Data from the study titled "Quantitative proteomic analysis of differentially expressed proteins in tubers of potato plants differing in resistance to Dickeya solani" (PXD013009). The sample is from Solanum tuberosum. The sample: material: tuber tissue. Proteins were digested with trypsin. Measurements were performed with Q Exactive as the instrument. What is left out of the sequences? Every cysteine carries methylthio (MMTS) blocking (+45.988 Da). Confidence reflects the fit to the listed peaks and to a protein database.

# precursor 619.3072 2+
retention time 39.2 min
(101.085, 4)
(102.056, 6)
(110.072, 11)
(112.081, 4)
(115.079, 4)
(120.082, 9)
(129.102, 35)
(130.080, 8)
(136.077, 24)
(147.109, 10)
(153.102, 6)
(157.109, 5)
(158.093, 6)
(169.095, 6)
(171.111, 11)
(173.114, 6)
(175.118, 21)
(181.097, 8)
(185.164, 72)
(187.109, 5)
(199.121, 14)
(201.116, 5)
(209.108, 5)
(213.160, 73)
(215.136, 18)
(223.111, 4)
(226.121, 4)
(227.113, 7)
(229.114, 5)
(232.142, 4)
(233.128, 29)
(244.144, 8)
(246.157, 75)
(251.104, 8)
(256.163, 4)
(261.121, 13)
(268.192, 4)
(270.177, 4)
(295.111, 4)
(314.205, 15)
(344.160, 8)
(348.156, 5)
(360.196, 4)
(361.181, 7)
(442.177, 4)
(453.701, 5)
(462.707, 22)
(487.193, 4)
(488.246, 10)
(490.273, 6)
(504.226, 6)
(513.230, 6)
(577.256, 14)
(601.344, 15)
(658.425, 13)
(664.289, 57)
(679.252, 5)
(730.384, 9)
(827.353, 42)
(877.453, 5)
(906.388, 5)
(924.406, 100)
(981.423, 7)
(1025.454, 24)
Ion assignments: y1+ +R = 175.12 | y2+ +A = 246.16 | y3+ +D = 361.18 | y5+ +SE = 577.26 | y6+ +S = 664.29 | y7+ +Y = 827.35 | y8+ +P = 924.41 | y8++ = 462.71 | y9+ +T = 1025.45 | y9++ = 513.23 | b2+ +VL = 213.16 | b3+ +T = 314.21 | y1-H2O+ = 157.11 | y1-NH3+ = 158.09 | y3-NH3+ = 344.16 | y8-H2O+ = 906.39 | y8-H2O++ = 453.70 | y9-H2O++ = 504.23 | b7-H2O+ = 730.38 | a2+ = 185.16 | int. PY-CO = 233.13 | int. YS = 251.10 | int. PY = 261.12 | int. PYS = 348.16 | int. PYSSED = 679.25 | E immonium = 102.06 | Y immonium = 136.08
Peptide candidates:
#1 VLTPYSSEDAR [near certain, 99%]
Monoisotopic mass: 1236.5986 Da | Precursor mass error: +1.0 ppm | Bond coverage: 8 of 10 | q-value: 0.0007 | Protein: Pyruvate dehydrogenase E1 component subunit beta (LOC102588566, M1CK72) | Residues: 172-182 | Observed mass: 1236.600 Da